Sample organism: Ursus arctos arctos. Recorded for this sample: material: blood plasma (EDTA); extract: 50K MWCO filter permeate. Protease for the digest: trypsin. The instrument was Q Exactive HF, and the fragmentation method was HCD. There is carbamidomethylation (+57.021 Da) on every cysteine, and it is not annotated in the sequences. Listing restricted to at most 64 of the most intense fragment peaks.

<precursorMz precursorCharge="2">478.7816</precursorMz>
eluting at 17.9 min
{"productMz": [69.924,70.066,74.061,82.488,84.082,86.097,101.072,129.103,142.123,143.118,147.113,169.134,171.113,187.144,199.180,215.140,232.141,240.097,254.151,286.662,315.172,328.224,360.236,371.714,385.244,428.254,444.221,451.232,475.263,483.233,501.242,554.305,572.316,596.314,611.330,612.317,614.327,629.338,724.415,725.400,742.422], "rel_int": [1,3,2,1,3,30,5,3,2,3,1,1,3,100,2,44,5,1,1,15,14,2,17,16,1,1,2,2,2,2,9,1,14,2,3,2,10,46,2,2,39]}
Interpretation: TIIGPDGRK
Certainty: very strong, 99%
Other candidates: nothing close
Elemental formula: C41H73N13O13; Theoretical neutral mass: 955.5451 Da; Precursor mass error: +3.7 ppm; Share of listed intensity explained: 89%; Bonds covered: 7 of 8; Precursor neutral mass: 955.549 Da
Fragment ions: {"immonium P": 70.066, "a1": 74.061, "immonium K-NH3": 84.082, "immonium L/I": 86.097, "y1-H2O": 129.103, "internal-IG-CO": 143.118, "y1": 147.113, "internal-IG": 171.113, "a2": 187.144, "b2": 215.140, "y5++": 286.662, "y6++": 315.172, "b3": 328.224, "y3": 360.236, "y7++": 371.714, "b4": 385.244, "y8++": 428.254, "y4": 475.263, "y5-H2O": 554.305, "y5": 572.316, "y6-H2O": 611.330, "y6-NH3": 612.317, "y6": 629.338, "y7-H2O": 724.415, "y7-NH3": 725.400, "y7": 742.422}